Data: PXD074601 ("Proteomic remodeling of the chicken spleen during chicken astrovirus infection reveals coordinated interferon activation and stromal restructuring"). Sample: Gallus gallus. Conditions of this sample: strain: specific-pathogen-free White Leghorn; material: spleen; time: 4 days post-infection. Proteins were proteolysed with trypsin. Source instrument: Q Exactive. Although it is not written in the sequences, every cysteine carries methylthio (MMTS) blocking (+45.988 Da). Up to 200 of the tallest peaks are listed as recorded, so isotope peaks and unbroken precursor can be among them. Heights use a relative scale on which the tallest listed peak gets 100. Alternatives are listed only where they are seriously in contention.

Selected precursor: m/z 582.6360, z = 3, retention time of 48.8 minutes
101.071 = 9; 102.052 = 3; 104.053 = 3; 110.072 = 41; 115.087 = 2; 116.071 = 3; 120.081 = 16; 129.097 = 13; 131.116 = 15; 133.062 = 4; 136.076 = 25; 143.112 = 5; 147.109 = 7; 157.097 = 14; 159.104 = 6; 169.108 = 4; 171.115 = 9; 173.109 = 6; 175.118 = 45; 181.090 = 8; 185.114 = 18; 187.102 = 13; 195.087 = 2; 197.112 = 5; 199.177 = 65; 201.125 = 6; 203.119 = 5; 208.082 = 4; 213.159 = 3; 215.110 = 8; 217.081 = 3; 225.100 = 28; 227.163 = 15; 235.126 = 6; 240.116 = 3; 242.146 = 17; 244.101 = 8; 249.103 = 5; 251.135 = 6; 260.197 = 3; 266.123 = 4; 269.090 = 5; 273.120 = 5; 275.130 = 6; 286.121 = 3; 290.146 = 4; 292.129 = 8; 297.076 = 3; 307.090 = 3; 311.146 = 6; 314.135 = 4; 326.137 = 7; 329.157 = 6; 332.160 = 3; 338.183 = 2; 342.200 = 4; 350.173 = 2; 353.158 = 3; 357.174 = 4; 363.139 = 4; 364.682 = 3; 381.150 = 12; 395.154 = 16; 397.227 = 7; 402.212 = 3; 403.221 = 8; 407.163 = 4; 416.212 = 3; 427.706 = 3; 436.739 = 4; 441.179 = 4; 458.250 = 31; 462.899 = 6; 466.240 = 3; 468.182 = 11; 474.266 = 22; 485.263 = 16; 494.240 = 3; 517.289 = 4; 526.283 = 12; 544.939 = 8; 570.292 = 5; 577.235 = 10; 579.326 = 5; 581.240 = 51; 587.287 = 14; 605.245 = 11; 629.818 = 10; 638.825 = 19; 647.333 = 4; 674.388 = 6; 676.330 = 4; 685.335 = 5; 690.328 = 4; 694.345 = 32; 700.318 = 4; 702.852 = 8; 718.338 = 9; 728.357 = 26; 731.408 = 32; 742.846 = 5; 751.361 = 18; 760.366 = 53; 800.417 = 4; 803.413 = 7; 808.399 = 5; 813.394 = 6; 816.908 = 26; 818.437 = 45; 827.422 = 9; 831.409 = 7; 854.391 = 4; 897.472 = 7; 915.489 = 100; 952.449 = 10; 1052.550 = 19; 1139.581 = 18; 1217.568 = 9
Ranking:
* LLDQHSHPSGSIAIDR (confidence 0.99)
Chemical formula: C74H120N24O25
Explained intensity: 55%
Species: Gallus gallus
Precursor neutral mass: 1744.886 Da
Fragment ions: 101.071 -> Imm-Q, 110.072 -> Imm-H, 175.118 -> y1, 199.177 -> a2, 201.125 -> int SI, 225.100 -> int HS, 266.123 -> int QH, 273.120 -> y2-NH3, 290.146 -> y2, 342.200 -> b3, 353.158 -> int QHS, 357.174 -> int LDQ, 381.150 -> int DQH, 416.212 -> b7++, 458.250 -> y9++, 468.182 -> int DQHS, 474.266 -> y4, 494.240 -> int LDQH, 544.939 -> y15+++, 570.292 -> y11++, 629.818 -> y12-H2O++, 638.825 -> y12++, 674.388 -> y6, 694.345 -> b6, 702.852 -> y13++, 731.408 -> y7, 751.361 -> y14-H2O++, 760.366 -> y14++, 800.417 -> y8-H2O, 803.413 -> a7, 808.399 -> y15-NH3++, 813.394 -> b7-H2O, 816.908 -> y15++, 818.437 -> y8, 831.409 -> b7, 897.472 -> y9-H2O, 915.489 -> y9, 1052.550 -> y10, 1139.581 -> y11